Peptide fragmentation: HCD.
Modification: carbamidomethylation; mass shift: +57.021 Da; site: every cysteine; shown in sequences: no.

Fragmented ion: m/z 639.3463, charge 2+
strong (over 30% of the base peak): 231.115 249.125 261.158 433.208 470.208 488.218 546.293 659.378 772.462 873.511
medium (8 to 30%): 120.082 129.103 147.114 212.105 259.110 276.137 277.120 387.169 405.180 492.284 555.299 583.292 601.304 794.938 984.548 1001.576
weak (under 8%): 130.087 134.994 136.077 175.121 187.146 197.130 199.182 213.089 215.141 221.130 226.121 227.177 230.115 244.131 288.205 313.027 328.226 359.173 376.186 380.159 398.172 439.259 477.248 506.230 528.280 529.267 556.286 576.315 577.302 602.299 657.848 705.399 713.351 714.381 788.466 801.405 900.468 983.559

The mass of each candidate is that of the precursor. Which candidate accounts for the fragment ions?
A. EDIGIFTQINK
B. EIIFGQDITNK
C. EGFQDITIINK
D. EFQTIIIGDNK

EFQTIIIGDNK, listed as D. Number of matched b and y ions: 2 for A, 2 for B, 2 for C and 12 for D.

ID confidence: 0.99
What each peak is: imm. F at 120.082, y1-H2O at 129.103, y1-NH3 at 130.087, y1 at 147.114, internal-TI-CO at 187.146, internal-TI-H2O at 197.130, internal-II-CO at 199.182, internal-QT-H2O at 212.105, internal-TI at 215.141, internal-II at 227.177, internal-QT at 230.115, y2-NH3 at 244.131, a2 at 249.125, b2-H2O at 259.110, y2 at 261.158, internal-FQ at 276.137, b2 at 277.120, internal-TII at 328.226, y3 at 376.186, b3-H2O at 387.169, b3 at 405.180, y4 at 433.208, b4-H2O at 488.218, y9-H2O++ at 492.284, b4 at 506.230, y5-H2O at 528.280, y5-NH3 at 529.267, y5 at 546.293, b5-H2O at 601.304, y6 at 659.378, b6-H2O at 714.381, y7 at 772.462, y8 at 873.511, y9-H2O at 983.559, y9-NH3 at 984.548, y9 at 1001.576